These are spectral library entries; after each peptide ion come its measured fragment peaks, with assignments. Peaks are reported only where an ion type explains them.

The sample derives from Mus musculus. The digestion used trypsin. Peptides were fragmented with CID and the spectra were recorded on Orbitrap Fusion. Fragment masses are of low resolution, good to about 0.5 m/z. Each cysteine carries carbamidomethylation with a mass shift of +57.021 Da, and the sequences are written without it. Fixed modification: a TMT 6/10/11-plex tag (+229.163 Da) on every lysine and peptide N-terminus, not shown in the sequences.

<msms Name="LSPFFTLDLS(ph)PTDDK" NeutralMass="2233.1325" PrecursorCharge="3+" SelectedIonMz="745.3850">
<Mz>713.0 707.0 402.8 971.4 804.6 667.0 576.0 1150.6 542.7 376.2 600.4 1332.8 632.3 821.6 922.5 972.4 491.3 1263.6 1035.6 953.3 518.3 1151.5 880.9 786.3 823.6 1333.7 1264.5</Mz>
<y>1.00 0.29 0.14 0.14 0.10 0.08 0.07 0.06 0.05 0.05 0.05 0.05 0.05 0.04 0.03 0.03 0.03 0.03 0.03 0.02 0.02 0.02 0.02 0.02 0.02 0.02 0.01</y>
<annotation>"prec-H3PO4+++" "b_10-H2O++" "y_5++" "y_6" "y_5" "b_10-H3PO4++" "b_8++" "b_8" "y_7++" "y_1" "y_8++" "b_10-H3PO4" "b_9++" "b_5" "b_6" "y_6 iso1" "y_2" "b_9" "b_7" "y_6-H2O" "b_7++" "b_8 iso1" "b_14-H3PO4++" "y_5-H2O" "b_13-H3PO4++" "b_10-H3PO4 iso1" "b_9 iso1"</annotation>
</msms>
Match probability: 99%

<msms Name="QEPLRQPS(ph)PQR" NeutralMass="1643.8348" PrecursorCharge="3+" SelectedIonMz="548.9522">
<Mz>516.4 574.6 400.2 491.2 543.1 522.3 487.3 427.4 401.3</Mz>
<y>1.00 0.15 0.07 0.07 0.06 0.04 0.02 0.02 0.01</y>
<annotation>"prec-H3PO4+++" "b_8-H3PO4++" "y_3" "b_6++" "prec-H2O+++" "y_8-H2O++" "b_2" "b_5++" "y_3 iso1"</annotation>
</msms>
Match probability: 99%

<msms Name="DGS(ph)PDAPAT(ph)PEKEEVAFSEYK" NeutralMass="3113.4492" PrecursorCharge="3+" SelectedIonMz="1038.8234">
<Mz>1006.3 957.7 973.6 1273.8 1167.8 781.4 1132.0 471.3 1083.2 1103.5 852.4 1104.4 683.4 1022.1 569.4 1385.8 853.6 1071.7 754.5 902.5 539.5 1048.3 1180.6</Mz>
<y>1.00 0.52 0.25 0.25 0.21 0.18 0.13 0.13 0.13 0.11 0.07 0.06 0.05 0.04 0.04 0.04 0.03 0.03 0.03 0.03 0.03 0.02 0.02</y>
<annotation>"prec-H3PO4+++" "b_13++ or y_12++" "y_6" "y_18++" "y_16++" "b_5" "b_17-H3PO4++ or y_15++" "b_3-H3PO4" "y_15-H3PO4++" "b_9-H3PO4" "b_6" "b_9-H3PO4 iso1" "b_5-H3PO4" "b_14++" "b_3" "y_20++" "b_6 iso1" "b_15++" "b_6-H3PO4" "y_5" "y_2" "y_13++" "b_17++"</annotation>
</msms>
Match probability: 99%